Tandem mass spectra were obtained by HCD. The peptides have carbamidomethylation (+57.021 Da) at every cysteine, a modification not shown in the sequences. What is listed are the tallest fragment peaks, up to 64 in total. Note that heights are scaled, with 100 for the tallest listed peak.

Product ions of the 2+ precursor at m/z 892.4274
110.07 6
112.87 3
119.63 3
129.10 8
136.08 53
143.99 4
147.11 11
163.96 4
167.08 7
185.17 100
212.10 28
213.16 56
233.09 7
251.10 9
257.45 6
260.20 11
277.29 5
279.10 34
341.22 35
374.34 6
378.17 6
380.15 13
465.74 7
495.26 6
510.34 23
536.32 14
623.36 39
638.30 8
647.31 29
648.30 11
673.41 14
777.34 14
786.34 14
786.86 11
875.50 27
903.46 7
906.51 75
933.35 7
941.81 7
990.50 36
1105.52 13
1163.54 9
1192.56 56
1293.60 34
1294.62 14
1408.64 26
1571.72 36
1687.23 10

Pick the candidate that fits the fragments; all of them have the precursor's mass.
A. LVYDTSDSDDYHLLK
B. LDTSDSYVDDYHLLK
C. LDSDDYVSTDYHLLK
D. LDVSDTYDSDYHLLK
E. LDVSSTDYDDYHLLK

Option A: LVYDTSDSDDYHLLK.

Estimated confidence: near certain, 99%
Peak identities:
- H immonium, 110.07
- y1-H2O, 129.10
- Y immonium, 136.08
- y1, 147.11
- a2, 185.17
- b2, 213.16
- internal YD-CO, 251.10
- y2, 260.20
- internal YD, 279.10
- internal VYD, 378.17
- internal YDT, 380.15
- y4, 510.34
- y11-H2O++, 638.30
- y11++, 647.31
- y5, 673.41
- y13-H2O++, 777.34
- y13++, 786.34
- y7, 903.46
- y8, 990.50
- y9, 1105.52
- y10, 1192.56
- y11, 1293.60
- y12, 1408.64